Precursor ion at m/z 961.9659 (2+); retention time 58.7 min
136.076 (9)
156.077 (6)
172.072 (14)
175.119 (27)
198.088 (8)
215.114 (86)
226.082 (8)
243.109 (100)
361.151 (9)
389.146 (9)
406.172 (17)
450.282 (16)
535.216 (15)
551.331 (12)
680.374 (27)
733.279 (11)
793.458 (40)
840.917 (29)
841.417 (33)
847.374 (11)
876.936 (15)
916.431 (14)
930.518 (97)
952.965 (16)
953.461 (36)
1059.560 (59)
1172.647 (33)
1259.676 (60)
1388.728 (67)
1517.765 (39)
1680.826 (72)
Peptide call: (cam)-NAYEESLEHLETFKR (prob. 90%)
Modifications: carbamidomethylation on the N-terminus; Molecular formula: C84H127N23O29; Share of listed intensity explained: 94%; Bonds covered: 13 of 14; Precursor neutral mass: 1921.917 Da
Interpreted peaks: b2 243.109; y7 930.518; a2 215.114; y13 1680.826; y11 1388.728; y10 1259.676; y8 1059.560; y6 793.458; y12 1517.765; precursor-NH3++ 953.461; y13++ isotope 841.417; y9 1172.647; y13++ 840.917; y1 175.119; y5 680.374; b3 406.172; precursor-H2O++ 952.965; y3 450.282; b4 535.216; b1 172.072; y4 551.331; b6-H2O 733.279; b3-NH3 389.146; imm. Y 136.076; b2-NH3 226.082

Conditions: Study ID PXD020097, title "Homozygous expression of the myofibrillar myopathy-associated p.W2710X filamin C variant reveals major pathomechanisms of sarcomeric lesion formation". The sample derives from Mus musculus. Sample details: material: soleus muscle fiber sarcoplasm, laser-microdissected; extract: tryptic digest. Proteolysis was carried out with trypsin. Data acquired on Q Exactive.